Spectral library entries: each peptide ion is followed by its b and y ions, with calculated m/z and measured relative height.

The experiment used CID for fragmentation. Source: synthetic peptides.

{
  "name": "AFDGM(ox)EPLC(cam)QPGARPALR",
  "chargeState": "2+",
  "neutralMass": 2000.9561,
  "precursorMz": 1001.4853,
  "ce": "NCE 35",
  "MZ": [288.203, 334.140, 359.240, 391.161, 456.293, 483.286, 538.197, 563.301, 612.394, 667.239, 668.369, 683.431, 732.891, 740.453, 773.842, 806.408, 834.919, 837.505, 857.887, 892.433, 914.429, 965.564, 965.967, 1037.407, 1125.595, 1165.465, 1238.679, 1319.539, 1335.731, 1390.577, 1464.774, 1546.678, 1611.809, 1827.852],
  "rel_int": [1, 1, 1, 1, 6, 1, 1, 1, 1, 2, 35, 2, 3, 1, 1, 1, 100, 6, 1, 11, 3, 9, 9, 1, 1, 2, 1, 1, 2, 1, 1, 5, 1, 3],
  "label": ["y2+", "b3+", "y3+", "b4+", "y4+", "y9++", "b5+", "y10++", "y5+", "b6+", "y12++", "y6+", "y13++", "y7+", "b14++", "y14++", "y15++", "y8+", "b16++", "y16++", "b17++", "y9+", "y17++", "b9+", "y10+", "b10+", "y11+", "b12+", "y12+", "b13+", "y13+", "b14+", "y14+", "b17+"]
}

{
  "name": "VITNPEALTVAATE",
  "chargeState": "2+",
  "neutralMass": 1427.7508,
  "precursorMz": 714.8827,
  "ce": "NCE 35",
  "MZ": [213.160, 249.108, 314.207, 320.145, 391.182, 428.250, 490.251, 525.303, 591.298, 654.346, 704.383, 725.383, 775.420, 838.467, 904.462, 939.515, 1001.515, 1038.583, 1109.620, 1115.558, 1180.657, 1216.606, 1281.705, 1329.690],
  "rel_int": [2, 11, 3, 4, 11, 7, 10, 1, 100, 5, 9, 9, 4, 92, 3, 14, 11, 22, 11, 3, 24, 1, 5, 1],
  "label": ["b2+", "y2+", "b3+", "y3+", "y4+", "b4+", "y5+", "b5+", "y6+", "b6+", "y7+", "b7+", "y8+", "b8+", "y9+", "b9+", "y10+", "b10+", "b11+", "y11+", "b12+", "y12+", "b13+", "y13+"]
}

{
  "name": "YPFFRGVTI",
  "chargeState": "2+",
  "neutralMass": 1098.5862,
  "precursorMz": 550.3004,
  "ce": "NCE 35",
  "MZ": [233.150, 261.123, 273.174, 332.218, 346.708, 356.184, 384.695, 389.239, 408.192, 420.242, 434.229, 468.769, 484.753, 545.341, 555.260, 692.409, 711.361, 768.383, 839.477, 867.451, 936.530, 968.499],
  "rel_int": [25, 11, 1, 1, 1, 1, 1, 1, 4, 15, 5, 100, 18, 4, 1, 18, 3, 1, 48, 23, 10, 5],
  "label": ["y2+", "b2+", "y5++", "y3+", "y6++", "b5++", "b6++", "y4+", "b3+", "y7++", "b7++", "y8++", "b8++", "y5+", "b4+", "y6+", "b5+", "b6+", "y7+", "b7+", "y8+", "b8+"]
}

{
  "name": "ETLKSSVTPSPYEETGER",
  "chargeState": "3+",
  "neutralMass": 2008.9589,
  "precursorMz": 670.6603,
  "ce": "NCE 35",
  "MZ": [231.098, 280.158, 296.140, 304.162, 344.182, 361.183, 373.208, 423.732, 442.193, 462.231, 472.258, 472.277, 490.720, 515.774, 534.236, 559.309, 564.301, 582.762, 591.273, 633.286, 645.832, 710.354, 720.316, 745.409, 769.852, 774.875, 825.399, 833.900, 846.457, 853.910, 883.379, 890.442, 918.431, 943.509, 980.432, 1030.542, 1067.464, 1127.594, 1164.517, 1265.564, 1290.658, 1364.633],
  "rel_int": [1, 1, 1, 1, 1, 8, 1, 4, 1, 7, 2, 2, 75, 17, 1, 1, 2, 100, 10, 29, 4, 5, 9, 15, 3, 1, 5, 2, 68, 1, 6, 4, 1, 1, 36, 26, 5, 1, 11, 1, 1, 1],
  "label": ["b2+", "b5++", "y5++", "y2+", "b3+", "y3+", "b7++", "b8++", "y7++", "y4+", "b9++", "b4+", "y8++", "b10++", "y9++", "b5+", "b11++", "y10++", "y5+", "y11++", "b12++", "b13++", "y6+", "b7+", "y14++", "b14++", "b15++", "y15++", "b8+", "b16++", "y7+", "y16++", "b17++", "b9+", "y8+", "b10+", "y9+", "b11+", "y10+", "y11+", "b12+", "y12+"]
}

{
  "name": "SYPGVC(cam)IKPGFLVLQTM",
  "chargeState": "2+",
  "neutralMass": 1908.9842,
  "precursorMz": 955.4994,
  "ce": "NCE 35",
  "MZ": [348.155, 379.165, 405.177, 453.231, 492.249, 504.245, 530.268, 567.323, 591.317, 603.802, 623.865, 660.344, 664.276, 704.401, 709.879, 753.415, 766.421, 777.360, 830.450, 830.452, 851.470, 880.974, 905.455, 908.491, 911.983, 1002.508, 1005.544, 1059.529, 1133.639, 1206.598, 1246.723, 1319.682, 1406.753, 1418.750, 1505.822, 1531.834, 1562.843, 1659.893, 1659.896],
  "rel_int": [1, 1, 1, 1, 2, 2, 1, 1, 1, 1, 1, 1, 1, 1, 1, 1, 3, 6, 100, 100, 2, 6, 5, 1, 2, 1, 10, 1, 8, 1, 2, 2, 7, 6, 1, 5, 1, 1, 1],
  "label": ["b3+", "y3+", "b4+", "b8++", "y4+", "b5+", "b10++", "y10++", "y5+", "b11++", "y11++", "b12++", "b6+", "y6+", "b13++", "y13++", "b14++", "b7+", "b15++", "y15++", "y7+", "b16++", "b8+", "y8+", "y16++", "b9+", "y9+", "b10+", "y10+", "b11+", "y11+", "b12+", "y12+", "b13+", "y13+", "b14+", "y14+", "b15+", "y15+"]
}

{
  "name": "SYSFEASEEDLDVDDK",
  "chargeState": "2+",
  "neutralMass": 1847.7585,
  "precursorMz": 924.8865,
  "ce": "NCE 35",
  "MZ": [262.140, 338.135, 377.167, 476.235, 539.233, 591.262, 614.246, 685.283, 704.346, 756.323, 772.315, 799.839, 819.373, 881.370, 901.357, 948.416, 1030.400, 1077.458, 1164.490, 1235.527, 1258.511, 1364.570, 1373.538, 1511.638, 1587.633],
  "rel_int": [2, 2, 31, 20, 7, 52, 24, 26, 25, 14, 5, 15, 34, 9, 44, 40, 14, 53, 100, 80, 22, 38, 18, 9, 11],
  "label": ["y2+", "b3+", "y3+", "y4+", "y9++", "y5+", "b5+", "b6+", "y6+", "y13++", "b7+", "y14++", "y7+", "y15++", "b8+", "y8+", "b9+", "y9+", "y10+", "y11+", "b11+", "y12+", "b12+", "y13+", "b14+"]
}

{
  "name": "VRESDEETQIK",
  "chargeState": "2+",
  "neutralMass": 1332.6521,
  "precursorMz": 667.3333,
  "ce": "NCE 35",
  "MZ": [256.177, 260.197, 294.143, 358.664, 374.198, 385.219, 388.255, 423.185, 472.251, 473.709, 475.227, 489.303, 537.739, 539.749, 587.278, 594.281, 617.799, 618.346, 716.321, 747.388, 845.364, 862.415, 946.411, 949.447, 1074.470, 1078.490, 1187.554, 1234.591],
  "rel_int": [5, 16, 1, 1, 1, 4, 4, 3, 6, 16, 1, 40, 10, 1, 100, 5, 3, 16, 33, 59, 77, 5, 22, 8, 98, 15, 59, 1],
  "label": ["b2+", "y2+", "b5++", "b6++", "y6++", "b3+", "y3+", "b7++", "b4+", "b8++", "y8++", "y4+", "b9++", "y9++", "b5+", "b10++", "y10++", "y5+", "b6+", "y6+", "b7+", "y7+", "b8+", "y8+", "b9+", "y9+", "b10+", "y10+"]
}

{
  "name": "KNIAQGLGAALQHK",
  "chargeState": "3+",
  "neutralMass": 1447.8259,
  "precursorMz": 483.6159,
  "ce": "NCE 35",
  "MZ": [147.113, 178.618, 206.619, 214.137, 243.145, 263.161, 278.166, 284.172, 298.679, 306.677, 334.198, 356.229, 362.709, 363.219, 391.730, 412.230, 419.251, 427.248, 427.266, 447.761, 462.767, 511.791, 519.309, 525.314, 547.309, 555.325, 583.338, 596.352, 603.851, 612.346, 651.867, 660.873, 667.389, 724.410, 725.430, 782.452, 837.494, 853.489, 894.516, 924.526, 1022.574, 1037.610, 1093.611, 1165.669],
  "rel_int": [1, 1, 1, 1, 1, 3, 1, 6, 10, 3, 6, 3, 27, 27, 2, 5, 5, 10, 10, 10, 5, 2, 3, 19, 16, 3, 1, 28, 17, 25, 19, 100, 26, 42, 23, 10, 2, 5, 3, 4, 1, 1, 1, 1],
  "label": ["y1+", "b3++", "y3++", "b4++", "b2+", "y4++", "b5++", "y2+", "y5++", "b6++", "y6++", "b3+", "y7++", "b7++", "b8++", "y3+", "y8++", "b9++", "b4+", "y9++", "b10++", "y10++", "b11++", "y4+", "y11++", "b5+", "b12++", "y5+", "y12++", "b6+", "b13++", "y13++", "y6+", "y7+", "b7+", "b8+", "y8+", "b9+", "y9+", "b10+", "y10+", "b11+", "y11+", "b12+"]
}